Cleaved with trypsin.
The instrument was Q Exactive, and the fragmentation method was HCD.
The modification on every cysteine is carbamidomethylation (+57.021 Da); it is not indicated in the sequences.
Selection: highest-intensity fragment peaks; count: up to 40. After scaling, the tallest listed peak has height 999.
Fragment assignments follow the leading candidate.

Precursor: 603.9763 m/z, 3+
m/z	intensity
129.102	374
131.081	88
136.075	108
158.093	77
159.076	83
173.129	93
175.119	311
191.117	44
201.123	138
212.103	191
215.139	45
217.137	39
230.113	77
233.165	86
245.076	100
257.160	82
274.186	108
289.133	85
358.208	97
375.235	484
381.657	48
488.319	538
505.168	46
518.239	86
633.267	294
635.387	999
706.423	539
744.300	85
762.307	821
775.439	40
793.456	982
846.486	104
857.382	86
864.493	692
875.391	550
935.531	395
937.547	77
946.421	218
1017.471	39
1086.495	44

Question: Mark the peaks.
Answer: y1 +R 175.119; y2 +V 274.186; y3 +T 375.235; y4 +L 488.319; y5 +F 635.387; y6 +A 706.423; y7 +S 793.456; y8 +A 864.493; y9 +A 935.531; b2 +KC 289.133; b4 +TQ 518.239; b5 +D 633.267; b6 +E 762.307; b6^2 381.657; b7 +L 875.391; b8 +A 946.421; b9 +A 1017.471; y1-17 158.093; y2-17 257.160; y3-17 358.208; y7-18 775.439; y8-18 846.486; b6-18 744.300; b7-18 857.382; b10-18 1086.495; internal-AS-28 131.081; internal-AS 159.076; internal-TV-28 173.129; internal-TV 201.123; internal-TQ-18 212.103; internal-LT 215.139; internal-TQ 230.113; internal-DE 245.076; internal-CTQD 505.168

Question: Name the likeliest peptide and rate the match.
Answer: KCTQDELAASAFLTVR
Certainty: high